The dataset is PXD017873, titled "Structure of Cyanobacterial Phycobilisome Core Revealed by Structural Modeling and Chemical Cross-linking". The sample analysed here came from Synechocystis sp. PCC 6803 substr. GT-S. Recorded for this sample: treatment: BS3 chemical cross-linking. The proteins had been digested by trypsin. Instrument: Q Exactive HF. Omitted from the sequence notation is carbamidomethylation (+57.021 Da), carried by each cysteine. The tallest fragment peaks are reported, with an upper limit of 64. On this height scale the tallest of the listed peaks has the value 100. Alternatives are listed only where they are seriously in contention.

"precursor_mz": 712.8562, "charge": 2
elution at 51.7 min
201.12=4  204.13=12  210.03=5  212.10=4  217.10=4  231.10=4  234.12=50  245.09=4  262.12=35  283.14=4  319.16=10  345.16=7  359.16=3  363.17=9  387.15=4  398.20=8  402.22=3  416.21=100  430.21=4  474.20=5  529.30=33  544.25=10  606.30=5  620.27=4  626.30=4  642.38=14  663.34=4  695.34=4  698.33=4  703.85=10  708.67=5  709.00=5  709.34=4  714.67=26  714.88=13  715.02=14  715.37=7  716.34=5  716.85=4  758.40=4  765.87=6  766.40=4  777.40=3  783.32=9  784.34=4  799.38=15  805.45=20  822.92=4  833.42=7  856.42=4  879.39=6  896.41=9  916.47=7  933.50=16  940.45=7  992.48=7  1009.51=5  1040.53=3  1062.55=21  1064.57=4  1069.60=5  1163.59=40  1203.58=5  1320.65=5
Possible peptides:
  NFTEQYILPN[Deamidated]GK (0.99)
Modified residues: deamidation on N10
Theoretical neutral mass: 1423.6983 Da
Share of listed intensity explained: 67%
Cleavages seen: 9 of 11
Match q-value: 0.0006
Order taken from the database: N1-F2, G11-K12
Assignments: 204.13 y2+; 231.10 int TE; 234.12 a2+; 245.09 b2-NH3+; 262.12 b2+; 319.16 y3+; 345.16 b3-H2O+; 359.16 int TEQ; 363.17 b3+; 398.20 y4-H2O+; 416.21 y4+; 474.20 b4-H2O+; 529.30 y5+; 620.27 b5+; 642.38 y6+; 703.85 p-H2O++; 783.32 b6+; 805.45 y7+; 879.39 b7-NH3+; 896.41 b7+; 916.47 y8-NH3+; 933.50 y8+; 992.48 b8-NH3+; 1009.51 b8+; 1062.55 y9+; 1163.59 y10+; 1203.58 b10-H2O+